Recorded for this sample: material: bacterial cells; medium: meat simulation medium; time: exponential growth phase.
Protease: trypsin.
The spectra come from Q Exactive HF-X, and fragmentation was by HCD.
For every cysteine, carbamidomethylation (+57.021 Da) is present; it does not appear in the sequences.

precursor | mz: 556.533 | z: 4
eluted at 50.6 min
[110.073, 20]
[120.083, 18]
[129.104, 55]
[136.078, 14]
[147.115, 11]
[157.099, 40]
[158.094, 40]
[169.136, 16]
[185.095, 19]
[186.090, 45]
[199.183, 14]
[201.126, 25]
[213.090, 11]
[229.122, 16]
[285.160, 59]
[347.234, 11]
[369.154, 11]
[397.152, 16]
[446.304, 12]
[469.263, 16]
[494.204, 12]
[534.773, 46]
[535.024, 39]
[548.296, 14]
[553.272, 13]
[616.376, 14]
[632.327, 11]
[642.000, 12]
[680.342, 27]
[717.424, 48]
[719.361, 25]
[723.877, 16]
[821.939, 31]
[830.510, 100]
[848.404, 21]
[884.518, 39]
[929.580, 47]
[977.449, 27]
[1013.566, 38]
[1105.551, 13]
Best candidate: SPDSGHPVELVKEESYFFR
Chance of being right: 99%
Next best: -
Formula: C101H147N25O32
Calculated mass: 2222.0644 Da
Explained intensity: 46%
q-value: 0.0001
Source protein: Methionine--tRNA ligase (metS, A0A1D2KGM5)
Location: 158-176
Species: Brochothrix thermosphacta
Observed mass: 2222.103 Da
Residues whose order the peaks leave open: S4-H6, P7-V8, E9-V11, F17-R19
Peak labels:
y_18++++ 534.773
y_1-NH3+ 158.094
a_2+ 157.099
y_18++++ isotope 535.024
y_13++ 821.939
y_7+ 977.449
y_17+++ 680.342
y_5+ 719.361
y_6+ 848.404
immonium H 110.073
b_2+ 185.095
immonium F 120.083
y_11++ 723.877
internal DSGH 397.152
y_3+ 469.263
immonium Y 136.078
y_13+++ 548.296
y_8+ 1105.551
y_8++ 553.272
internal PDSGH 494.204
y_16+++ 642.000
y_4+ 632.327